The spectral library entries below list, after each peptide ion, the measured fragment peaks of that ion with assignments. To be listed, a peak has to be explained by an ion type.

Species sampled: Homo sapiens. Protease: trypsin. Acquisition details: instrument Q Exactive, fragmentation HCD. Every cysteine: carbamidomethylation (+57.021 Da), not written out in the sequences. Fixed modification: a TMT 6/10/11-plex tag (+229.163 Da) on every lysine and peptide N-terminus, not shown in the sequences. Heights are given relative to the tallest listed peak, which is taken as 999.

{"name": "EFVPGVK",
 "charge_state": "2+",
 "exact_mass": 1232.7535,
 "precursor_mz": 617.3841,
 "peaks": [[120.081,13,"Imm-F"],[155.081,17,"internal PG"],[230.170,381,"intact tag"],[254.149,11,"internal VPG"],[315.212,13,"y4++"],[331.218,142,"a1+"],[359.212,411,"b1+"],[376.276,291,"y1+"],[475.345,43,"y2+"],[478.286,160,"a2+"],[506.281,659,"b2+"],[532.365,82,"y3+"],[577.354,200,"a3+"],[605.349,430,"b3+"],[629.418,999,"y4+"],[728.486,88,"y5+"],[759.426,51,"b5+"],[830.496,16,"a6+"],[858.491,36,"b6+"],[875.553,41,"y6+"]]}
Probability: 99%

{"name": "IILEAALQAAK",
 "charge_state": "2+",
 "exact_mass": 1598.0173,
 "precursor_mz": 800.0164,
 "peaks": [[230.170,999,"intact tag"],[242.150,25,"internal LQ"],[314.171,20,"internal LEA"],[315.260,283,"a1+"],[343.254,528,"b1+"],[376.276,496,"y1+"],[385.209,31,"internal LEAA"],[428.343,58,"a2+"],[447.313,199,"y2+"],[456.339,410,"b2+"],[518.350,194,"y3+"],[541.428,30,"a3+"],[569.423,219,"b3+"],[628.402,29,"y4-H2O+"],[629.383,61,"y4-NH3+"],[646.409,125,"y4+"],[670.472,69,"a4+"],[698.466,296,"b4+"],[741.508,21,"a5+"],[759.494,132,"y5+"],[769.503,286,"b5+"],[791.011,25,"parent-H2O++"],[830.530,134,"y6+"],[840.540,302,"b6+"],[901.568,153,"y7+"],[953.624,104,"b7+"],[1030.610,105,"y8+"],[1081.682,92,"b8+"],[1143.694,135,"y9+"],[1152.718,35,"b9+"],[1223.757,30,"b10+"],[1256.778,133,"y10+"]]}
Probability: 99%

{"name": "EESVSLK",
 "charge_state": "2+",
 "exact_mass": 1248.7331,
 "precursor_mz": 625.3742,
 "peaks": [[230.170,999,"intact tag"],[331.217,131,"a1+"],[359.212,216,"b1+"],[376.275,443,"y1+"],[460.260,40,"a2+"],[488.255,224,"b2+"],[489.360,143,"y2+"],[575.287,290,"b3+"],[576.393,266,"y3+"],[616.369,36,"parent-H2O++"],[646.362,123,"a4+"],[656.340,31,"b4-H2O+"],[674.357,278,"b4+"],[675.464,36,"y4+"],[761.387,280,"b5+"],[762.495,45,"y5+"],[874.474,134,"b6+"],[891.534,112,"y6+"]]}
Probability: 99%

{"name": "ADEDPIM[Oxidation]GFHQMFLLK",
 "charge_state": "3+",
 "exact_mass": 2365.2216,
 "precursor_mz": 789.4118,
 "peaks": [[120.081,123,"Imm-F"],[177.069,10,"internal M[Oxidation]G-CO"],[183.149,33,"internal PI-CO"],[205.064,40,"internal M[Oxidation]G"],[211.144,26,"internal PI"],[230.170,291,"intact tag"],[257.139,11,"internal FH-CO"],[260.106,22,"internal QM"],[266.124,115,"internal HQ"],[273.212,40,"a1+"],[279.116,22,"internal MF"],[285.135,32,"internal FH"],[301.207,60,"b1+"],[358.179,26,"internal PIM[Oxidation]"],[376.276,432,"y1+"],[397.165,35,"internal HQM"],[407.175,31,"internal QMF"],[413.194,19,"internal FHQ"],[416.234,163,"b2+"],[489.359,314,"y2+"],[517.282,34,"a3+"],[544.234,17,"internal FHQM"],[545.277,107,"b3+"],[573.339,30,"y7++"],[602.444,239,"y3+"],[642.295,29,"b4-H2O+"],[660.304,999,"b4+"],[679.815,29,"b10++"],[743.846,45,"b11++"],[749.512,296,"y4+"],[757.358,130,"b5+"],[768.081,19,"parent-CH4SO+++"],[842.447,121,"a6+"],[852.430,19,"b6-H2O+"],[870.441,196,"b6+"],[880.553,286,"y5+"],[882.897,17,"b13++"],[953.476,54,"b7-CH4SO+"],[991.586,90,"y6-NH3+"],[1008.611,177,"y6+"],[1010.501,116,"b8-CH4SO+"],[1017.477,27,"b7+"],[1074.496,63,"b8+"],[1145.670,49,"y7+"],[1157.565,144,"b9-CH4SO+"],[1193.568,39,"a9+"],[1221.567,56,"b9+"],[1294.629,18,"b10-CH4SO+"],[1432.789,19,"y10-CH4SO+"]]}
Probability: 99%

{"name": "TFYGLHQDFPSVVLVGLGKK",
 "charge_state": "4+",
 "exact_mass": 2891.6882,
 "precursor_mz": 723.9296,
 "peaks": [[120.081,120,"Imm-F"],[136.076,96,"Imm-Y"],[157.097,42,"internal VG"],[167.082,106,"internal PS-H2O"],[185.092,153,"internal PS"],[187.108,44,"internal SV"],[230.170,695,"intact tag"],[244.093,83,"internal QD"],[266.125,122,"internal HQ"],[266.150,230,"internal PSV-H2O"],[284.161,265,"internal PSV"],[286.176,62,"internal SVV"],[331.218,164,"b1+"],[376.276,376,"y1+"],[381.152,147,"internal HQD"],[383.229,204,"internal PSVV"],[391.162,49,"internal QDF"],[395.782,93,"y3++"],[452.324,76,"y4++"],[474.761,263,"b6++"],[478.284,153,"b2+"],[480.834,308,"y5++"],[496.315,98,"internal PSVVL"],[530.368,225,"y6++"],[538.790,254,"b7++"],[586.911,266,"y7++"],[587.298,58,"b8-H2O++"],[587.794,118,"b8-NH3++"],[596.304,832,"b8++"],[636.444,214,"y8++"],[641.350,184,"b3+"],[669.838,130,"b9++"],[685.981,80,"y9++"],[698.372,861,"b4+"],[729.497,91,"y10++"],[729.999,93,"y10++ M+1"],[733.535,61,"y2+"],[752.876,65,"b11-H2O++"],[778.021,334,"y11++"],[783.462,441,"a5+"],[790.557,221,"y3+"],[811.457,999,"b5+"],[851.557,43,"y12++"],[852.059,71,"y12++ M+1"],[903.641,90,"y4+"],[920.526,74,"a6+"],[948.515,124,"b6+"],[960.661,544,"y5+"],[1059.730,263,"y6+"],[1172.812,196,"y7+"],[1191.593,71,"b8+"],[1271.881,104,"y8+"]]}
Probability: 99%

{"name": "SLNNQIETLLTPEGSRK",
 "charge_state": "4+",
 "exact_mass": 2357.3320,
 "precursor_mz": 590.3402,
 "peaks": [[187.144,212,"internal TL-CO"],[197.129,41,"internal TL-H2O"],[199.108,39,"internal TP"],[213.087,257,"internal ET-H2O"],[215.139,281,"internal TL"],[227.103,33,"internal PE"],[229.093,44,"internal NN"],[230.170,457,"intact tag"],[231.098,105,"internal ET"],[243.109,39,"internal NQ"],[243.134,84,"internal IE"],[289.207,48,"a1+"],[317.203,557,"b1+"],[326.171,231,"internal IET-H2O"],[328.224,33,"internal TLL"],[338.719,277,"y4++"],[344.182,102,"internal IET"],[376.276,420,"y1+"],[402.292,117,"a2+"],[430.287,625,"b2+"],[442.759,32,"y6-H2O++"],[443.254,166,"y6-NH3++"],[451.767,525,"y6++"],[502.290,262,"y7++"],[516.334,79,"a3+"],[544.330,999,"b3+"],[558.832,742,"y8++"],[615.375,319,"y9++"],[630.379,92,"a4+"],[641.343,44,"b4-NH3+"],[658.373,394,"b4+"],[659.401,130,"y4-NH3+"],[665.898,485,"y10++"],[721.415,223,"y11-H2O++"],[730.420,448,"y11++"],[758.438,186,"a5+"],[769.403,130,"b5-NH3+"],[778.455,49,"y12-NH3++"],[786.432,877,"b5+"],[786.961,94,"y12++"],[788.447,75,"y5-NH3+"],[882.489,31,"b6-NH3+"],[885.505,185,"y6-NH3+"],[899.513,79,"b6+"],[902.527,400,"y6+"],[986.547,44,"y7-NH3+"],[1003.571,120,"y7+"],[1028.557,31,"b7+"],[1099.625,32,"y8-NH3+"],[1111.598,34,"b8-H2O+"],[1116.656,92,"y8+"]]}
Probability: 99%